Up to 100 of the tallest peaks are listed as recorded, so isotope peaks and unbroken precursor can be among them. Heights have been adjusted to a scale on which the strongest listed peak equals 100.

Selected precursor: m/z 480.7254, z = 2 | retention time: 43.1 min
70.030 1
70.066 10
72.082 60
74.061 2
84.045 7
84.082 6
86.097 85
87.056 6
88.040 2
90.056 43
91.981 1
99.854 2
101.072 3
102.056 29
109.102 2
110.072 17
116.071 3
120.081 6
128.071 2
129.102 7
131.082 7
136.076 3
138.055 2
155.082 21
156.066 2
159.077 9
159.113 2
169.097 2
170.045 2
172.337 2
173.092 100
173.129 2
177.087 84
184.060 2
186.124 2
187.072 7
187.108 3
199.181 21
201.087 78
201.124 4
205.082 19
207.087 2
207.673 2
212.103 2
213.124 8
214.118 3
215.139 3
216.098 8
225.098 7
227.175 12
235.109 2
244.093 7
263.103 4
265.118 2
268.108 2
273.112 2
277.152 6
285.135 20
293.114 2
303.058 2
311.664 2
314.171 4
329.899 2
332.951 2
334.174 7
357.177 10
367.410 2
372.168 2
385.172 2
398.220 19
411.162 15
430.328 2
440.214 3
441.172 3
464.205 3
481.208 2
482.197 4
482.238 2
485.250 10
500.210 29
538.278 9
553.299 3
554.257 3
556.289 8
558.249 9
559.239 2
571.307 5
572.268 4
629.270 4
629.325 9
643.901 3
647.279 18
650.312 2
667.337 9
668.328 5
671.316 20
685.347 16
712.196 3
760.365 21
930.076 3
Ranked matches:
1. AEIFHSADA (confidence 98%)
PTMs: none | Molecular formula: C42H61N11O15 | Calculated monoisotopic mass: 959.4349 Da | Precursor error: +1.4 ppm | Intensity explained: 54% | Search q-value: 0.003 | From protein: Golgi-specific brefeldin A-resistance guanine nucleotide exchange factor 1 (GBF1, Q92538) | Protein positions: 1682-1690 | Protein's organism: Homo sapiens | Residues the ladder does not order: A1-E2, H5-A7
What each peak is: 84.045 [immonium E-H2O], 86.097 [immonium L/I], 88.040 [immonium D], 90.056 [y1], 102.056 [immonium E], 110.072 [immonium H], 120.081 [immonium F], 131.082 [internal SA-CO], 159.077 [internal SA], 173.092 [a2], 187.072 [y2-H2O], 201.087 [b2], 205.082 [y2], 207.087 [internal HS-H2O], 225.098 [internal HS], 285.135 [internal FH], 314.171 [b3], 372.168 [internal FHS], 398.220 [internal IFH], 411.162 [internal HSAD], 485.250 [internal IFHS], 500.210 [y5], 629.270 [y6-H2O], 647.279 [y6], 760.365 [y7]

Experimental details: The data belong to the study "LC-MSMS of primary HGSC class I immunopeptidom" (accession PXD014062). Sampled organism(s): Homo sapiens. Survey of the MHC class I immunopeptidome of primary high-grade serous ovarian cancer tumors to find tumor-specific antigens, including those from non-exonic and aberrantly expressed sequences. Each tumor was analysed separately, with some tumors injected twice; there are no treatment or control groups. The sample: material: ovarian tumor tissue; clinical group: high-grade serous ovarian carcinoma; extract: MHC class I immunoprecipitated peptides (W6/32). The peptides went into the measurement without being digested by a protease. The instrument was Q Exactive HF.